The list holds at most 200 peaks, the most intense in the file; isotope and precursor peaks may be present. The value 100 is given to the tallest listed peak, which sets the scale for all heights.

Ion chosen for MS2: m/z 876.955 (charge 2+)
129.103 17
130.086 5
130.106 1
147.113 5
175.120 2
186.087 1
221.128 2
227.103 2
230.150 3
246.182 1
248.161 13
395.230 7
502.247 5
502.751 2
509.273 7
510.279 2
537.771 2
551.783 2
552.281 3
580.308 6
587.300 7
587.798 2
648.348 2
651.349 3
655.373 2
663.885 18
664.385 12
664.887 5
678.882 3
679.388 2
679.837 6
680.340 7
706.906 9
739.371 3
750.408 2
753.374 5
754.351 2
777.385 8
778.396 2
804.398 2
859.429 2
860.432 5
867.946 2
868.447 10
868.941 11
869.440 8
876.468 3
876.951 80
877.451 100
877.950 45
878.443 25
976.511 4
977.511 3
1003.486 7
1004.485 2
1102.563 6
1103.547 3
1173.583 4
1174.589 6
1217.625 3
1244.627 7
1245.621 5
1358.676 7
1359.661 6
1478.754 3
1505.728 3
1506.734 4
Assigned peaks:
y1-18	129.10
y1-17	130.09
y1-18 M+1	130.11
y1	147.11
AN internal	186.09
EP internal	227.10
y2-18	230.15
y2	248.16
y3	395.23
b8^2+	502.25
b8^2+ M+1	502.75
y4	509.27
y4 M+1	510.28
b9^2+	551.78
b9^2+ M+1	552.28
y5	580.31
b10^2+	587.30
b10^2+ M+1	587.80
b5	648.35
y6	651.35
b12^2+	679.84
b12^2+ M+1	680.34
y7	750.41
b13^2+	753.37
b6	777.39
parent-18^2+	867.95
parent-17^2+	868.45
parent-17^2+ M+1	868.94
parent-17^2+ M+2	869.44
parent^2+	876.95
parent^2+ M+1	877.45
parent^2+ M+2	877.95
y9	976.51
y9 M+1	977.51
b8	1003.49
b8 M+1	1004.49
b9	1102.56
b10	1173.58
b10 M+1	1174.59
b11	1244.63
b11 M+1	1245.62
b12	1358.68
b13	1505.73
b13 M+1	1506.73
Call: RKFSEEPEVAANFTK, very high
Molecular formula: C78H121N21O25
Theoretical neutral mass: 1751.8842 Da
Matched intensity: 79%
Bond coverage: 9 of 14
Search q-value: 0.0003
Measured neutral mass: 1751.895 Da

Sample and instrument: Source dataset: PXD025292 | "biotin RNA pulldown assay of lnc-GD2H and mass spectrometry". The sample was sourced from Mus musculus. Experimental condition: strain: C2C12; material: myoblast cell protein extract; treatment: biotinylated lnc-GD2H RNA pulldown; extract: streptavidin RNA pulldown, excised gel band. Cleavage enzyme: trypsin. The instrument was Q Exactive.